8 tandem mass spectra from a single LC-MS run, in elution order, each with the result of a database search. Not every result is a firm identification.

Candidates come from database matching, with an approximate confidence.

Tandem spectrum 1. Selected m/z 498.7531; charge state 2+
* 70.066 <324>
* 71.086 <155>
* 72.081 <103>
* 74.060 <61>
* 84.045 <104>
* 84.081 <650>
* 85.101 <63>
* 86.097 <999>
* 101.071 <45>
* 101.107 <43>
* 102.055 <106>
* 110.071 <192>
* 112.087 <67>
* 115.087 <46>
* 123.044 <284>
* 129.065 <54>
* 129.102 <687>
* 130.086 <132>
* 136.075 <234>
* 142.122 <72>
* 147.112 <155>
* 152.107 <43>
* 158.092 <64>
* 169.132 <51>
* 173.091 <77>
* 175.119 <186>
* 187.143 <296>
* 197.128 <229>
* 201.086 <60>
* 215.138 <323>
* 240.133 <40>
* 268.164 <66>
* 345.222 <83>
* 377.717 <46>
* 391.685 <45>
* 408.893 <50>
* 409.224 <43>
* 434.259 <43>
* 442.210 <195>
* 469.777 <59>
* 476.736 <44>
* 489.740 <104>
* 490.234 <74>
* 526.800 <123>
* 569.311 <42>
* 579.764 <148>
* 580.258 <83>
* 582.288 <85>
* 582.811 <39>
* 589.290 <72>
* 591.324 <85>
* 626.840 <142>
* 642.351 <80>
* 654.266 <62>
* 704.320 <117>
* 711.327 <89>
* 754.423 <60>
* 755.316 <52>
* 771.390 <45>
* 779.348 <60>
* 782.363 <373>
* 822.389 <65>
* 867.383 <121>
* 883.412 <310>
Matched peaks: y1 at 147.112, y5 at 582.288, y6 at 711.327, y7 at 782.363, y7++ at 391.685, y8 at 883.412, y8++ at 442.210, b2 at 215.138, b7 at 779.348, y1-H2O at 129.102, y1-NH3 at 130.086, b2-H2O at 197.128, b3-H2O at 268.164, a2 at 187.143, p-NH3++ at 490.234, TA internal at 173.091, AE internal at 201.086, imm(V) at 72.081, imm(T) at 74.060, imm(E-H2O) at 84.045, imm(K-NH3) at 84.081, imm(L/I) at 86.097, imm(K) at 101.107, imm(E) at 102.055
Candidate sequences:
1. LTAEVENAK, carrying a sodium ion in place of a proton (+21.982 Da) at an undetermined site | good, 90%

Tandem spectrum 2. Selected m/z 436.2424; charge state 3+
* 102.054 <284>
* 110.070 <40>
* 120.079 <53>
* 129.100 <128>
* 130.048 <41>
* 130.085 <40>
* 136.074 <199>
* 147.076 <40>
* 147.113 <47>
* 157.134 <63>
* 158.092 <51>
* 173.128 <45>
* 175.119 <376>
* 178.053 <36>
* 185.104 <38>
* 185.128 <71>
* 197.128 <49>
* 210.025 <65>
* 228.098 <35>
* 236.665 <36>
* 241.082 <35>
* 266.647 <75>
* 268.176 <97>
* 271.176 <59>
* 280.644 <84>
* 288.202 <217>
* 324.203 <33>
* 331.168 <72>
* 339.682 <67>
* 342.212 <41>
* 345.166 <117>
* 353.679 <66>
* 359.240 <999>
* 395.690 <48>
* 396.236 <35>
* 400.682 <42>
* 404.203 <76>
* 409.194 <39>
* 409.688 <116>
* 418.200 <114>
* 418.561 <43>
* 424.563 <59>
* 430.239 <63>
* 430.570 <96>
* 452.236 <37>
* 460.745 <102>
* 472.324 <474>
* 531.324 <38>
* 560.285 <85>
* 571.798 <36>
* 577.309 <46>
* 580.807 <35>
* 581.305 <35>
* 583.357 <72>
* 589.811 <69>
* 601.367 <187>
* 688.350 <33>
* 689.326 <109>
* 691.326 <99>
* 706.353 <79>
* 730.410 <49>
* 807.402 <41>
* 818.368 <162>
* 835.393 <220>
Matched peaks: no assignments
Candidate sequences: none found

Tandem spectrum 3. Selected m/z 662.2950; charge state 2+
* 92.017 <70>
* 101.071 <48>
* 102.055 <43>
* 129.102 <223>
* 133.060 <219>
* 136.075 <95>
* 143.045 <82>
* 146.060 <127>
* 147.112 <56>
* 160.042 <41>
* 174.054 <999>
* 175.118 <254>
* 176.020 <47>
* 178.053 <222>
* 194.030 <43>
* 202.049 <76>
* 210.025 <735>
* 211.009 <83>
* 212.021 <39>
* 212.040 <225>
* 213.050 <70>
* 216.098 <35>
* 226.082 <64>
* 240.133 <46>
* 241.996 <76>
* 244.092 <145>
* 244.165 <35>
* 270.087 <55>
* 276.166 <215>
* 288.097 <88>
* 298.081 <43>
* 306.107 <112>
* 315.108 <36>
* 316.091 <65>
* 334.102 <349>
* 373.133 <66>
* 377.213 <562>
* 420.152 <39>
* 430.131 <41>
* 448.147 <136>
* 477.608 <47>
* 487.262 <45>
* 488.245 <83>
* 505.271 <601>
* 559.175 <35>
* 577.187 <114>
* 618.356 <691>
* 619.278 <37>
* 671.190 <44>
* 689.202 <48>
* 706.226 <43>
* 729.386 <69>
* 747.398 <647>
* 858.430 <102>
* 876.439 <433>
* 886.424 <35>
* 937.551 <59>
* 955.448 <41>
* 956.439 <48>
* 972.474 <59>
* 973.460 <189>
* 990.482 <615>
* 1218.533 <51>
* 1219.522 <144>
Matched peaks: y1 at 175.118, y2 at 276.166, y3 at 377.213, y4 at 505.271, y5 at 618.356, y6 at 747.398, y7 at 876.439, y8 at 990.482, b2 at 334.102, b3 at 448.147, b4 at 577.187, b5 at 706.226, y4-H2O at 487.262, y4-NH3 at 488.245, y6-H2O at 729.386, y7-H2O at 858.430, y8-H2O at 972.474, y8-NH3 at 973.460, b2-H2O at 316.091, b3-H2O at 430.131, b4-H2O at 559.175, b5-NH3 at 689.202, a2 at 306.107, a3 at 420.152, NE-CO internal at 216.098, NE-H2O internal at 226.082, NE internal at 244.092, NEE internal at 373.133, imm(Q) at 101.071, imm(E) at 102.055
Candidate sequences:
1. DW[+31.9898]NEELQTTR | good, 90%

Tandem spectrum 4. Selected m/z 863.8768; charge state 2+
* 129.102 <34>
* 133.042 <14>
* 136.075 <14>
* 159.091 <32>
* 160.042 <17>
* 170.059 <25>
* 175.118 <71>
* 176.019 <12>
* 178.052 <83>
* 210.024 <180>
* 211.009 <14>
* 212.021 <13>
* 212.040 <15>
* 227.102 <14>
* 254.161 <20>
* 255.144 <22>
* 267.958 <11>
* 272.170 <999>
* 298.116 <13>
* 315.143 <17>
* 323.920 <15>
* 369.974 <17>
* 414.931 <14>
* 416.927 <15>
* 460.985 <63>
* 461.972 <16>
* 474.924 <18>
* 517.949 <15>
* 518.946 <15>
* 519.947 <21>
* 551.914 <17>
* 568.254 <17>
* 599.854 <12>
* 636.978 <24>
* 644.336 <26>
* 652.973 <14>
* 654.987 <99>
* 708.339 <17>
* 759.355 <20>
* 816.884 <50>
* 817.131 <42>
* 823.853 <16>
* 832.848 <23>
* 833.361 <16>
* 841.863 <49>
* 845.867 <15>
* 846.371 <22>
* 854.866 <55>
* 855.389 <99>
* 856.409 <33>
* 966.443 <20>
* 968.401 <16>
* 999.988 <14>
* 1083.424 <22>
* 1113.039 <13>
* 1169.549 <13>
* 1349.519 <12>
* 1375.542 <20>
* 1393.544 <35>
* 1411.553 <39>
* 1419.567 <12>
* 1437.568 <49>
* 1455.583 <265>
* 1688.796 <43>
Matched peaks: no assignments
Candidate sequences: no reliable match

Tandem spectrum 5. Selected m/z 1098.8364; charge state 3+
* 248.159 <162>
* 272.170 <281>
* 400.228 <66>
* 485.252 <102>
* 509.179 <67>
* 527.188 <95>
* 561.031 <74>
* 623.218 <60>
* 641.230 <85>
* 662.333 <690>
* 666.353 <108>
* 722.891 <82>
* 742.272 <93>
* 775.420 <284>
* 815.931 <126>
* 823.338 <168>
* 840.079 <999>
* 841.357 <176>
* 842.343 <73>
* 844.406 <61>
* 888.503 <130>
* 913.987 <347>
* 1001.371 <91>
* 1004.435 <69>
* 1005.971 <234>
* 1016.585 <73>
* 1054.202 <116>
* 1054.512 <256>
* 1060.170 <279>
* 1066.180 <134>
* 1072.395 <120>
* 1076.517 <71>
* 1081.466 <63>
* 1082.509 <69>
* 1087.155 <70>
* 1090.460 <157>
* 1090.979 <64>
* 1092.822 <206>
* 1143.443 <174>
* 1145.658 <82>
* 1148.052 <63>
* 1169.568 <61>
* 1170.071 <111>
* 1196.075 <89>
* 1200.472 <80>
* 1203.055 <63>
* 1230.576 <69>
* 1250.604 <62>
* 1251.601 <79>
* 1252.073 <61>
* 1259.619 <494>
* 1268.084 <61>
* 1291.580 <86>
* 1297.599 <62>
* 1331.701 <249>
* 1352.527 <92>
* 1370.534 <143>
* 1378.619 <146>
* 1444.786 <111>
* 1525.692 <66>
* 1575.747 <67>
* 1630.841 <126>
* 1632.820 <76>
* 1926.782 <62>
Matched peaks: y2 at 248.159, y6 at 662.333, y7 at 775.420, y8 at 888.503, y9 at 1016.585, y12 at 1331.701, y12++ at 666.353, y13 at 1444.786, y13++ at 722.891, y15 at 1630.841, y15++ at 815.931, y17++ at 913.987, y20++ at 1076.517, b4 at 527.188, b5 at 641.230, b6 at 742.272, b7 at 841.357, b8 at 1001.371, b10 at 1143.443, b11 at 1200.472, b4-H2O at 509.179, b5-H2O at 623.218, b7-H2O at 823.338, b13-H3PO4 at 1370.534, b21-H3PO4++ at 1090.979, b24-H3PO4++ at 1268.084, b29-H3PO4++ at 1525.692, p-H3PO4+++ at 1066.180, p-H2O+++ at 1092.822
Candidate sequences:
1. EMEHNTVC[+57.0215]AAGTS[+79.9663]PVGEIGEEKILPTSETK | good, 90%
2. EMEHNTVC[+57.0215]AAGT[+79.9663]SPVGEIGEEKILPTSETK | speculative, 5%
The fragments leave the site open.

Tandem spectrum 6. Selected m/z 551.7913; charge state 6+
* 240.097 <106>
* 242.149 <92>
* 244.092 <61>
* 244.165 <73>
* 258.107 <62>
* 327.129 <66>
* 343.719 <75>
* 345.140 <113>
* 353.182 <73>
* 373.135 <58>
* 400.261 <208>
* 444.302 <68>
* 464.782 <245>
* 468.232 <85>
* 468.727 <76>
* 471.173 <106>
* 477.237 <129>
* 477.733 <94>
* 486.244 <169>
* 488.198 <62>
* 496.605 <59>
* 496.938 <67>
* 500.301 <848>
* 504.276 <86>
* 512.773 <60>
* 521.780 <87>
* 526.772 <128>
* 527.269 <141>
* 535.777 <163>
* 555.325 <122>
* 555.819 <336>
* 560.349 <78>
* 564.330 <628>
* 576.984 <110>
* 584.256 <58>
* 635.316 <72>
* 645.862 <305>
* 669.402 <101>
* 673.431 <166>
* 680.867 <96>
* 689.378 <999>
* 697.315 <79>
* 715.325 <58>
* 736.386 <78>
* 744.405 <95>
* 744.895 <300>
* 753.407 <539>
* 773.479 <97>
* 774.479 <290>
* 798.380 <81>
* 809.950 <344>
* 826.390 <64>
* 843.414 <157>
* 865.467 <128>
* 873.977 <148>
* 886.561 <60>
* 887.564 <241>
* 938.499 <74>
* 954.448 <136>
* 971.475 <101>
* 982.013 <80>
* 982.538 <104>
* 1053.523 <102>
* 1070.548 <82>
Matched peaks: y3 at 444.302, y5++ at 343.719, y6++ at 400.261, y7++ at 464.782, y8++ at 500.301, y9++ at 564.330, b4 at 488.198, b6 at 715.325, b7 at 843.414, b8 at 971.475, b8++ at 486.244, b9 at 1070.548, b9++ at 535.777, y5-NH3 at 669.402, y9-NH3++ at 555.819, b4-NH3 at 471.173, b5-NH3 at 584.256, b6-H2O at 697.315, b7-NH3 at 826.390, b8-NH3 at 954.448, b8-H2O++ at 477.237, b8-NH3++ at 477.733, b9-NH3 at 1053.523, b9-H2O++ at 526.772, b9-NH3++ at 527.269, EQ-H2O internal at 240.097, QL internal at 242.149, EQ internal at 258.107, SEQ-H2O internal at 327.129, SEQ internal at 345.140
Candidate sequences:
1. QTEELNKQVVSSSEQLQSC[+57.0215]QAEIIELRR selected as M+3 | good, 85%

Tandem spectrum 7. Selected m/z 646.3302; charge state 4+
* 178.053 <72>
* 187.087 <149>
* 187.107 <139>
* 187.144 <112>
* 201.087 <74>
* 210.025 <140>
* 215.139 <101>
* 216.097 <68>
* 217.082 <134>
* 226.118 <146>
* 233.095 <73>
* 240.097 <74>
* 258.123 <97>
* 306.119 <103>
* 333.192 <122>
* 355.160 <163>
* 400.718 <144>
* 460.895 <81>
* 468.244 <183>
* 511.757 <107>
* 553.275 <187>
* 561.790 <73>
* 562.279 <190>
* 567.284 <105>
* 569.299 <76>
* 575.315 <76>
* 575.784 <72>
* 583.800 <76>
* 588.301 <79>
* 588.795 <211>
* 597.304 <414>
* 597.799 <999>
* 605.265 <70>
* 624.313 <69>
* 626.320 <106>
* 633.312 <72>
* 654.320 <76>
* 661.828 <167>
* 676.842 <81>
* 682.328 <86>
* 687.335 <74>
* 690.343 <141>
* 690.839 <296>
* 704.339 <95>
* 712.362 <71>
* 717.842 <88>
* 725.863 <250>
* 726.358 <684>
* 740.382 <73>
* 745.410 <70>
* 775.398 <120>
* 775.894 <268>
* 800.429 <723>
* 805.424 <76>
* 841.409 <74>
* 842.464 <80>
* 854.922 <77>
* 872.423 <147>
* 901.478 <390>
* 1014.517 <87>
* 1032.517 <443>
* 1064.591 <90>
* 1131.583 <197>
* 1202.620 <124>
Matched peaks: y2 at 333.192, y4 at 575.315, y6 at 800.429, y6++ at 400.718, y7 at 901.478, y8 at 1032.517, y9 at 1131.583, y10 at 1202.620, b10++ at 511.757, b11++ at 562.279, b12++ at 597.799, b13++ at 690.839, b13+++ at 460.895, b14++ at 726.358, b15++ at 775.894, b16++ at 841.409, y8-H2O at 1014.517, b2-NH3 at 226.118, b11-H2O++ at 553.275, b12-H2O++ at 588.795, b13-NH3++ at 682.328, b14-NH3++ at 717.842, N[+0.9840]T internal at 217.082, MT internal at 233.095, AW internal at 258.123, PQE internal at 355.160, PQEL internal at 468.244, PQELW internal at 654.320
Candidate sequences:
1. KNRPPGAADN[+0.9840]TAWAVMTPQELWK | tentative, 40%
2. KNRPPGAADNTAWAVMTPQELWK selected as M+1 | speculative, 25%
3. KN[+0.9840]RPPGAADNTAWAVMTPQELWK | speculative, 15%

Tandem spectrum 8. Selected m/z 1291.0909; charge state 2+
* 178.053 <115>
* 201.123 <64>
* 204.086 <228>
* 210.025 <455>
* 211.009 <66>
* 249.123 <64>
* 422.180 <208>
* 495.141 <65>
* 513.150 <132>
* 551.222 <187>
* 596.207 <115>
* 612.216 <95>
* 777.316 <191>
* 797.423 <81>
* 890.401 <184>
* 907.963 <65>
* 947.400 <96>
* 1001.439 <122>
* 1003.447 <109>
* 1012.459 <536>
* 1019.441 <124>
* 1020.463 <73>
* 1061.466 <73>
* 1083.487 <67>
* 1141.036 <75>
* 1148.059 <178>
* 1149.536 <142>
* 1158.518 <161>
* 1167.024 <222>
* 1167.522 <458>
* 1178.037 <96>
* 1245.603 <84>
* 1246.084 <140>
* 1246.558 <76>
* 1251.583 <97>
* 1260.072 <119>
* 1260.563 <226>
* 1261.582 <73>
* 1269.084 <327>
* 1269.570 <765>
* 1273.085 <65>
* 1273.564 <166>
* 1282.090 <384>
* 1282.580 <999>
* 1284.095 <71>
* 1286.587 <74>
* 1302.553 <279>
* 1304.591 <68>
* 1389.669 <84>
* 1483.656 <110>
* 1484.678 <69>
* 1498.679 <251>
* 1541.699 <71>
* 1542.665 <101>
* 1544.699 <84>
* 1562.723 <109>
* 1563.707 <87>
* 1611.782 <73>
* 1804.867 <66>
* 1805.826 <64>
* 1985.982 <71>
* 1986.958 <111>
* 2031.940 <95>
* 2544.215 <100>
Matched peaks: y3 at 422.180, y4 at 551.222, y6 at 777.316, y7 at 890.401, y8 at 1019.441, y11 at 1302.553, y13 at 1498.679, y20++ at 1167.024, b2 at 249.123, b5 at 596.207, b9 at 1083.487, b14 at 1562.723, y8-H2O at 1001.439, y18-NH3++ at 1061.466, y20-NH3++ at 1158.518, b14-H2O at 1544.699, p-NH3++ at 1282.580, y20++ isotope at 1167.522
Candidate sequences:
1. TFPPDLNFLPVPGEELPEEC[+57.0215]SR with a potassium ion in place of a proton (+37.956 Da); the site is not settled | tentative, 40%

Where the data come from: The study covers Homo sapiens and Mus musculus. The protein sample was treated with trypsin for digestion. Acquisition instrument: Q Exactive.